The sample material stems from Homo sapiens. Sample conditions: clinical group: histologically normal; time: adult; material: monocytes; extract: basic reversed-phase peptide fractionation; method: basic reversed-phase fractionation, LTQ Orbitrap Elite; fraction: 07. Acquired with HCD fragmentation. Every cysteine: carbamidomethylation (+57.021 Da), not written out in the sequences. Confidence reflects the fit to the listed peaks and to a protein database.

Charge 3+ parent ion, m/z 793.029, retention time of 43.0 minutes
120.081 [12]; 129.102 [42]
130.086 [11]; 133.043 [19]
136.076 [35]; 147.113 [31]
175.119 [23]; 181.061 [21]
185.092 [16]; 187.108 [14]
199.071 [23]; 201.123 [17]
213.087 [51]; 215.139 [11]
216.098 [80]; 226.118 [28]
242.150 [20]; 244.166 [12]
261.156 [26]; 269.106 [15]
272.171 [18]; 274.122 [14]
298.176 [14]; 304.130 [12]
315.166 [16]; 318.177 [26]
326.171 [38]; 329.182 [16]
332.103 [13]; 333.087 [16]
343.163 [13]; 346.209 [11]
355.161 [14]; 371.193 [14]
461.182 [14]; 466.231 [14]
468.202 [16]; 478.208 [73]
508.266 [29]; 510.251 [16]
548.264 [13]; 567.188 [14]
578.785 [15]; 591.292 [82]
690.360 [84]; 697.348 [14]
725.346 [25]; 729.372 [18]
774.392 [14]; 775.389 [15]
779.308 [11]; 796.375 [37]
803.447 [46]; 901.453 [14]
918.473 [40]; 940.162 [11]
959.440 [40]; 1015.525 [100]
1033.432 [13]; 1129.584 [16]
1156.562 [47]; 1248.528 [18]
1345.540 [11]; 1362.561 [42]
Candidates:
1. SQLQMHAYCENPDIVLCGNK | very high
Intensity explained: 73%
Bonds covered: 15 of 19
Taxon: Homo sapiens
Neutral mass: 2376.065 Da
Residues whose order the peaks leave open: S1-Q2, Q4-H6, C9-E10
Labelled peaks: 1015.525 = y9; 690.360 = y6; 591.292 = y5; 216.098 = b2; 478.208 = y4; 213.087 = PD internal; 803.447 = y7; 129.102 = y1-H2O; 1362.561 = b11; 918.473 = y8; 959.440 = b8; 326.171 = PDI internal; 796.375 = b7; 136.076 = Imm-Y; 147.113 = y1; 508.266 = y9++; 318.177 = y3; 261.156 = y2; 725.346 = b6; 199.071 = b2-NH3; 242.150 = QL internal; 133.043 = Imm-C(cam); 1248.528 = b10; 329.182 = b3; 185.092 = PD-CO internal; 510.251 = LQMH internal; 468.202 = QMHA internal; 269.106 = MH internal; 567.188 = YCEN internal; 697.348 = a6; 461.182 = y4-NH3; 901.453 = y8-NH3; 274.122 = LC internal; 332.103 = CGN internal; 779.308 = b13-NH3++; 1345.540 = b11-NH3; 130.086 = y1-NH3